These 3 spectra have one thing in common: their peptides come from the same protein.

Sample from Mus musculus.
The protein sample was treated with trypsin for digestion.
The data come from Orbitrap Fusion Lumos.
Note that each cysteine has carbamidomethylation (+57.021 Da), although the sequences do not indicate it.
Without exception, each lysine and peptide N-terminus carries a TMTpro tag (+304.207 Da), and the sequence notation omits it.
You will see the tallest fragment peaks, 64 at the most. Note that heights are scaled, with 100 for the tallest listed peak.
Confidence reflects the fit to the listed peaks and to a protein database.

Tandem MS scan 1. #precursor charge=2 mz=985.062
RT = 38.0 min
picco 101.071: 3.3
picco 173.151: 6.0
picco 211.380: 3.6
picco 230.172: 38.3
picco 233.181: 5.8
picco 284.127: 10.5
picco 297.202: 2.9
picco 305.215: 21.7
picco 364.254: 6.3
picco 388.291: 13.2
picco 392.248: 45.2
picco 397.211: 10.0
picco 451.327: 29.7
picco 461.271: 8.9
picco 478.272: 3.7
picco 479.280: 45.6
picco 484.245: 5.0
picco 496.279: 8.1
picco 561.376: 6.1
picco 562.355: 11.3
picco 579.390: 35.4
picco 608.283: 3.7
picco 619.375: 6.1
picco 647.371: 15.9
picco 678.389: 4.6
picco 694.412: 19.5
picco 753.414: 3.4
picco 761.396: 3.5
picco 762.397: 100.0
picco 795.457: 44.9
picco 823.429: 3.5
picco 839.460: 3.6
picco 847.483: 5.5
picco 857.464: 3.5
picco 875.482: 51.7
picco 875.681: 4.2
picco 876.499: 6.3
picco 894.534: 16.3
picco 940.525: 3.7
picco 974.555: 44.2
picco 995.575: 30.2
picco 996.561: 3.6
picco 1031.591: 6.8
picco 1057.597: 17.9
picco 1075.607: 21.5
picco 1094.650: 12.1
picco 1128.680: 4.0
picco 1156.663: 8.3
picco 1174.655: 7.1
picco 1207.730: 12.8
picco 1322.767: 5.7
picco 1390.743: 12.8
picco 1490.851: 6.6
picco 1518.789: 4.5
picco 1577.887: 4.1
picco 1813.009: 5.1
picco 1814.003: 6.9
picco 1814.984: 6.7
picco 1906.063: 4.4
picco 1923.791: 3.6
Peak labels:
  451.33 y1 +K
  579.39 y2 +Q
  694.41 y3 +D
  795.46 y4 +T
  894.53 y5 +V
  995.58 y6 +T
  1094.65 y7 +V
  1207.73 y8 +L
  1322.77 y9 +D
  1490.85 y11 +PA
  1577.89 y12 +S
  392.25 b1 +S
  479.28 b2 +S
  647.37 b4 +PA
  762.40 b5 +D
  875.48 b6 +L
  974.56 b7 +V
  1075.61 b8 +T
  1174.66 b9 +V
  1390.74 b11 +TD
  1518.79 b12 +Q
  561.38 y2-H2O
  562.36 y2-NH3
  876.50 y5-H2O
  461.27 b2-H2O
  857.46 b6-H2O
  1057.60 b8-H2O
  1156.66 b9-H2O
  364.25 a1
  619.38 a4
  284.13 int(PAD)
  397.21 int(PADL)
  496.28 int(PADLV)
  101.07 immonium Q
  305.22 tag ion
Top candidate: SSPADLVTVTDQK
Probability: 99%

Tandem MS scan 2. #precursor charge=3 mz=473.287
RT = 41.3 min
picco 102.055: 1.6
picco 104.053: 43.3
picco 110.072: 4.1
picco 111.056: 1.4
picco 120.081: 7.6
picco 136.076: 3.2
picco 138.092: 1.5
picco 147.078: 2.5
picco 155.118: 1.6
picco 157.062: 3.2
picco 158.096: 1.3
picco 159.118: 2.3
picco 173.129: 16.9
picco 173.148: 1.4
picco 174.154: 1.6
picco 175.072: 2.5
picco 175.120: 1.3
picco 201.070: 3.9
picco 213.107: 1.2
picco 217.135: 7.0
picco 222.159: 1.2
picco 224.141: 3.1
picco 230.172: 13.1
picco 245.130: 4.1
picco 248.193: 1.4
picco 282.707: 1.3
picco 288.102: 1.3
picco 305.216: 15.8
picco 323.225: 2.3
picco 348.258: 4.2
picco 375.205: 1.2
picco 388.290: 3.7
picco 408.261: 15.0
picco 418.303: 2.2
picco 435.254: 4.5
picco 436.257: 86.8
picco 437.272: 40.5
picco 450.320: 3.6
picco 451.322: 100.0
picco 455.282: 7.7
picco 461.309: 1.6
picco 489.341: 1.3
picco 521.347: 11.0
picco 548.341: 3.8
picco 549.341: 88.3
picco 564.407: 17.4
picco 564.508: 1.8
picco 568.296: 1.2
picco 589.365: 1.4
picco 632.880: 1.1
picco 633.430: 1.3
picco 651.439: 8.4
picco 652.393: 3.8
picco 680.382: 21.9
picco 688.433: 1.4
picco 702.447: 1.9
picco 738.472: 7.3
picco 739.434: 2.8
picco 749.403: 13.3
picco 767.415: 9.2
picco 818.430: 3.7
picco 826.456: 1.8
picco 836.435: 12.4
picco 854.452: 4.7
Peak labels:
  451.32 y1 +K
  564.41 y2 +I
  282.71 y2++
  651.44 y3 +S
  738.47 y4 +S
  436.26 b1 +M
  549.34 b2 +L
  680.38 b3 +M
  767.42 b4 +S
  854.45 b5 +S
  633.43 y3-H2O
  749.40 b4-H2O
  836.44 b5-H2O
  408.26 a1
  521.35 a2
  652.39 a3
  826.46 a5
  147.08 int(SS-CO)
  157.06 int(SS-H2O)
  175.07 int(SS)
  104.05 immonium M
  305.22 tag ion
Top candidate: MLMSSIK
Probability: 99%

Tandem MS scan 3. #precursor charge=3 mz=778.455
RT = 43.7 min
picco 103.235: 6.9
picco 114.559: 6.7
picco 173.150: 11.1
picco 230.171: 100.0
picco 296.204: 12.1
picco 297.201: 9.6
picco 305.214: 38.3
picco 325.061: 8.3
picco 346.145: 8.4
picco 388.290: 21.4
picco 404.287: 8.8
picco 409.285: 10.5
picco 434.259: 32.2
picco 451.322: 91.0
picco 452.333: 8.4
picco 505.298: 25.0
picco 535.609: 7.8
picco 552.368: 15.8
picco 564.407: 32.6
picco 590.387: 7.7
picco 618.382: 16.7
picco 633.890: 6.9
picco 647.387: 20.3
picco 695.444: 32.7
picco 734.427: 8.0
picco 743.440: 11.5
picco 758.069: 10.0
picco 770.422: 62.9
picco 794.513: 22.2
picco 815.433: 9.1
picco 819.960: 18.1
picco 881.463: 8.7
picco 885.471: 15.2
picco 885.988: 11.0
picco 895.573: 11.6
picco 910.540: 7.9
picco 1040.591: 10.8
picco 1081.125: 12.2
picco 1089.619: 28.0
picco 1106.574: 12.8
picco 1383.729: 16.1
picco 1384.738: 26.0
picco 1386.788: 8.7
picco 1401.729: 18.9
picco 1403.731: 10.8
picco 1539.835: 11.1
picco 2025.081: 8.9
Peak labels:
  451.32 y1 +K
  564.41 y2 +I
  695.44 y3 +M
  794.51 y4 +V
  1040.59 y6 +MD
  434.26 b1 +E
  505.30 b2 +A
  618.38 b3 +L
  647.39 b6++ +KNE
  1539.84 b8 +MD
  770.42 b8++
  819.96 b9++ +V
  885.47 b10++ +M
  590.39 a3
  346.15 int(MDV)
  305.21 tag ion
Top candidate: EALKNEMDVMIK
Probability: 99%

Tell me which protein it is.
Inositol monophosphatase 1 (Impa1, O55023).

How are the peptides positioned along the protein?
EALKNEMDVMIK (25-36), SSPADLVTVTDQK (37-49), MLMSSIK (53-59).

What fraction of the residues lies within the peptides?
12% of the protein: 32 of 277 residues.